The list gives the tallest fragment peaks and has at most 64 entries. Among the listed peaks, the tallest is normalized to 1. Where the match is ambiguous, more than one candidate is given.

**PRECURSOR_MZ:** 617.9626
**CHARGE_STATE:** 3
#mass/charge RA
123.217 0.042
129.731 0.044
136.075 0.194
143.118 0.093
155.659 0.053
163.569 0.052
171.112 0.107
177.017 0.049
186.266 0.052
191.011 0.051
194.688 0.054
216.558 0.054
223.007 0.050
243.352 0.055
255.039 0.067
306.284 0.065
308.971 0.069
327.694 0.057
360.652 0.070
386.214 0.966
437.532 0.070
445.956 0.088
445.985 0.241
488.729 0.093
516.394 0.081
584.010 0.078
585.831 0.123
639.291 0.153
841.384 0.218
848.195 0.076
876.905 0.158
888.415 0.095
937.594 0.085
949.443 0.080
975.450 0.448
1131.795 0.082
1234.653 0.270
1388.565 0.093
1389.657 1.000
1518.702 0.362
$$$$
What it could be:
  VAYELDSVSGSDKDPNR	90%
Modified residues: none
Elemental formula: C77H122N22O31
Matched intensity: 59%
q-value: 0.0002
Measured neutral mass: 1850.866 Da
Ion assignments: 1389.66 = y13+; 386.21 = y3+; 975.45 = y9+; 1518.70 = y14+; 841.38 = y15++; 136.08 = Y immonium; 876.91 = y16++; 171.11 = b2+; 888.42 = y8+; 143.12 = a2+

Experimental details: Organism(s): Arabidopsis thaliana. Experimental condition: strain: Col-0; extract: anti-YFP co-immunoprecipitate. The proteins were cleaved with trypsin. For these measurements the instrument was Q Exactive. Fragment m/z values are singly charged equivalents where a charge could be assigned, and as recorded otherwise.